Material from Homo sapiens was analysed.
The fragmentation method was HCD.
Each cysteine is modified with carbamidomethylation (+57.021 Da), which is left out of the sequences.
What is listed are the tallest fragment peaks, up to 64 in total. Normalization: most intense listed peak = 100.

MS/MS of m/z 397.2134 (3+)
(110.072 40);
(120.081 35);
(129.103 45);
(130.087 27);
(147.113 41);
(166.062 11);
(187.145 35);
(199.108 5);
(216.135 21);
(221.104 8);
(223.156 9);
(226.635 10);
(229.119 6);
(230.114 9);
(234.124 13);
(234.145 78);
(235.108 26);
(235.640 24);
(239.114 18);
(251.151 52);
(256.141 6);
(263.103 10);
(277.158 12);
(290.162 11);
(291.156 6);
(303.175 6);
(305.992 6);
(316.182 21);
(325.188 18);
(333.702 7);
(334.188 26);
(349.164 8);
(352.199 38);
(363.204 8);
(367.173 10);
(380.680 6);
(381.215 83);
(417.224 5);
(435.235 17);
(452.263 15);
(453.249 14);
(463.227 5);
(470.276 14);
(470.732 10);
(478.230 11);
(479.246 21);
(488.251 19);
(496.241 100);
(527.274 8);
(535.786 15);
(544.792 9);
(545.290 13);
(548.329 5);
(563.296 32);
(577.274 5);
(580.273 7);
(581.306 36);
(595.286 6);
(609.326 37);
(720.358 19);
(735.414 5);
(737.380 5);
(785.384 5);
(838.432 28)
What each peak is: 110.072 -> Imm-H, 120.081 -> Imm-F, 129.103 -> y1-H2O+, 130.087 -> y1-NH3+, 147.113 -> y1+, 187.145 -> a2+, 216.135 -> y2-H2O+, 221.104 -> int(HT-H2O), 223.156 -> int(LH-CO), 229.119 -> int(LD), 230.114 -> int(TQ), 234.145 -> y2+, 235.108 -> int(FS), 239.114 -> int(HT), 251.151 -> int(LH), 263.103 -> int(DF), 291.156 -> b5++, 334.188 -> b3-H2O+, 349.164 -> int(HTQ-H2O), 352.199 -> b3+, 363.204 -> y3-H2O+, 367.173 -> int(HTQ), 381.215 -> y3+, 435.235 -> b4-H2O+, 453.249 -> b4+, 478.230 -> y4-H2O+, 479.246 -> y8-H2O++, 488.251 -> y8++, 496.241 -> y4+, 535.786 -> y9-H2O++, 544.792 -> y9++, 563.296 -> b5-H2O+, 581.306 -> b5+, 609.326 -> y5+, 720.358 -> y6-NH3+, 737.380 -> y6+, 838.432 -> y7+
What it could be:
- TLHTQLDFSK [firm]
Modified residues: none
Intensity explained: 79%
Bonds covered: 9 of 9
Source protein: Rho guanine nucleotide exchange factor 16 (ARHGEF16, Q5VV41)
Organism: Homo sapiens
Residues whose order the peaks leave open: none